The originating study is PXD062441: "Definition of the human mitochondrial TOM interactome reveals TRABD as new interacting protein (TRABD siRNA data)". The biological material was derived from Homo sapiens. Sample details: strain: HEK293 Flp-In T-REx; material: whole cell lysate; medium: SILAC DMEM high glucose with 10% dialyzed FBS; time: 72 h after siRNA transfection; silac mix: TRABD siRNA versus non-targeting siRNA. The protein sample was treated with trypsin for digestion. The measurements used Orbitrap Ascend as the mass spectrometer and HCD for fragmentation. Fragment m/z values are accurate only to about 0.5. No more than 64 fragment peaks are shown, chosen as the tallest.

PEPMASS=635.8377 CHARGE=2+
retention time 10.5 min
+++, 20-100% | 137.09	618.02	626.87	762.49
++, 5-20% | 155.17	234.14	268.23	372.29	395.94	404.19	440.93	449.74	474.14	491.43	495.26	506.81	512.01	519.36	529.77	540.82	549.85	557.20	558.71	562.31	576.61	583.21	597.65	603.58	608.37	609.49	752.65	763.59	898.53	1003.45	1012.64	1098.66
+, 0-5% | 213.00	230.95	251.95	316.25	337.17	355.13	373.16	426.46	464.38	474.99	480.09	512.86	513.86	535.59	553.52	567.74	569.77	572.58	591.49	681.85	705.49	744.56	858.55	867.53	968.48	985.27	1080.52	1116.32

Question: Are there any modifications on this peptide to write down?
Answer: Yes, it is modified: a heavy SILAC label on K4, a heavy SILAC label on K9 and a heavy SILAC label on K11.

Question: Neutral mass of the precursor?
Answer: The calculation (m/z − 1.00728) × 2 returns 1269.661 Da.

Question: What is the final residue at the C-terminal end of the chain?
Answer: That is lysine (K).

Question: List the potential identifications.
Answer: EENK(+8)GGEDK(+8)LK(+8), probability 0.99

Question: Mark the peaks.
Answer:
137.09: y1-H2O
155.17: y1
268.23: y2
355.13: b3-H2O
404.19: y3
449.74: y8^2+
506.81: y9^2+
519.36: y4
549.85: b10-H2O^2+
562.31: y10-H2O^2+
626.87: precursor-H2O^2+
705.49: y6
762.49: y7
763.59: y7 M+1
867.53: b8
898.53: y8
1003.45: b9
1012.64: y9
1098.66: b10-H2O

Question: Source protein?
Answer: 14-3-3 protein epsilon (YWHAE, P62258), residues 70 to 80.

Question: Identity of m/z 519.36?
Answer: The ion at m/z 519.36 is y4, corresponding to the last 4 residues (DKLK), charge 1+.

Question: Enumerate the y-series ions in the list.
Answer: y1, y2, y3, y4, y6, y7, y8 and y9.

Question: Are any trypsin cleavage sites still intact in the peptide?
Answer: None present.